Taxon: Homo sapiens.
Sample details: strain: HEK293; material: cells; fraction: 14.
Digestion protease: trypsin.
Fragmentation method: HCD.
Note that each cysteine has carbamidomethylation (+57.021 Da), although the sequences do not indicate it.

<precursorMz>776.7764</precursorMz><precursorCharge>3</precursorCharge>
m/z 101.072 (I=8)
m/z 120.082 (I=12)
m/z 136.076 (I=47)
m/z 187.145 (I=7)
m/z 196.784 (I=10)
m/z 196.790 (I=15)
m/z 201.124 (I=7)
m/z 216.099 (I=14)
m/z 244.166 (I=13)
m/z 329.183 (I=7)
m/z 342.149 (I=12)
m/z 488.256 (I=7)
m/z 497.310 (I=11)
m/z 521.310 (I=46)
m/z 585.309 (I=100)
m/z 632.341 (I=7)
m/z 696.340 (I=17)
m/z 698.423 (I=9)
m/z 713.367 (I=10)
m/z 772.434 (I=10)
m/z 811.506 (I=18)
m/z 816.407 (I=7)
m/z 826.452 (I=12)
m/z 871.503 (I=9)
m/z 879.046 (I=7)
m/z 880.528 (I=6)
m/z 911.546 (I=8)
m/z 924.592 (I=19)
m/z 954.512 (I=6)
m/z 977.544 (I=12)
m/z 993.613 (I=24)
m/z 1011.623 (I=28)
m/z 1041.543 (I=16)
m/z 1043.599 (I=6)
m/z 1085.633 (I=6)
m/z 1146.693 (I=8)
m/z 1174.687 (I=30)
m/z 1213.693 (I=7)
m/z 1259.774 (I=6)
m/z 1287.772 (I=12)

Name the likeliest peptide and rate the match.
ILRDLSILSYLSQLQPPM[Oxidation]PK
Estimated confidence: very high, 99%
Other candidates: none found

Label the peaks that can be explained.
585.309 -> y5 | 136.076 -> imm Y | 521.310 -> y5-CH4SO | 1174.687 -> b10 | 1011.623 -> b9 | 993.613 -> b9-H2O | 924.592 -> b8 | 811.506 -> b7 | 696.340 -> y6-NH3 | 1041.543 -> y9 | 216.099 -> internal-SQ | 244.166 -> y2 | 1287.772 -> b11 | 342.149 -> internal-PPM[Oxidation] | 826.452 -> y7 | 977.544 -> y9-CH4SO | 497.310 -> b9-H2O++ | 713.367 -> y6 | 698.423 -> b6 | 101.072 -> imm Q | 1146.693 -> a10 | 329.183 -> internal-LSQ | 488.256 -> y4 | 201.124 -> internal-LS | 954.512 -> y8 | 1259.774 -> a11

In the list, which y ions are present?
y2, y4, y5, y6, y7, y8 and y9.

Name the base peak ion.
Identity of m/z 585.309: y5 - the last 5 residues (PPMPK), charge 1+.